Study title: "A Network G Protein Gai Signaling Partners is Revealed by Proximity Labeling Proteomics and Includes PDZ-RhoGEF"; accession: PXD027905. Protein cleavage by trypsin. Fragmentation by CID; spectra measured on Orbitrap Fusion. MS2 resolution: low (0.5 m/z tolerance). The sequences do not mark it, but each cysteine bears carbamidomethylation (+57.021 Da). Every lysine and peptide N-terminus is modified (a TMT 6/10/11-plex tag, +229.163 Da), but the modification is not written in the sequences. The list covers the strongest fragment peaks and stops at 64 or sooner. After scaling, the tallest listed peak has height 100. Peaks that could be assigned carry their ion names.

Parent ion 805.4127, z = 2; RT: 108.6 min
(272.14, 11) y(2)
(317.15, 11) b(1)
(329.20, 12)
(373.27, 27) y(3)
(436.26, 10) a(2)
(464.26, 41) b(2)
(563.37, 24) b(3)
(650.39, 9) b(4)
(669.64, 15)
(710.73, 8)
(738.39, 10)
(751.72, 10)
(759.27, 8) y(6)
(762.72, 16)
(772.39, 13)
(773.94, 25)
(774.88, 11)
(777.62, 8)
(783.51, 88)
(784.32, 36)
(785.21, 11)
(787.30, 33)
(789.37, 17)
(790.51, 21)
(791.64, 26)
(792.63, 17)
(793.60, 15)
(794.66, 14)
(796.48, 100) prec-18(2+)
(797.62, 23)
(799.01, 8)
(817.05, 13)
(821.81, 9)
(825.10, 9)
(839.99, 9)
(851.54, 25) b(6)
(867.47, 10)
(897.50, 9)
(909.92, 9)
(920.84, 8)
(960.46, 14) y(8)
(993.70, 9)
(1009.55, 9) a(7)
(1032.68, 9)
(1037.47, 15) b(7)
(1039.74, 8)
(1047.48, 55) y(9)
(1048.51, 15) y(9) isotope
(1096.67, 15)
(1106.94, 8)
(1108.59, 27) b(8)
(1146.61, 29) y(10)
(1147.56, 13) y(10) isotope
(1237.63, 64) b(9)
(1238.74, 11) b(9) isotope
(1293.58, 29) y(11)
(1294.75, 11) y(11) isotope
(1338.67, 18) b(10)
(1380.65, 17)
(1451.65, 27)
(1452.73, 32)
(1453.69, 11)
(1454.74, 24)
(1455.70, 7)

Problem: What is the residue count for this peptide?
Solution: Number of residues: 12.

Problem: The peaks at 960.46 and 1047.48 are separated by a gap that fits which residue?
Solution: The peaks are 87.02 apart, matching serine (S) with residue mass 87.03.

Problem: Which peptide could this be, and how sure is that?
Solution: SFVSSNWAETPR (almost certain)

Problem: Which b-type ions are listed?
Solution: b1, b2, b3, b4, b6, b7, b8, b9 and b10.

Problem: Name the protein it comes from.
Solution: RecQ-like DNA helicase BLM (BLM, P54132), residues 499 to 510.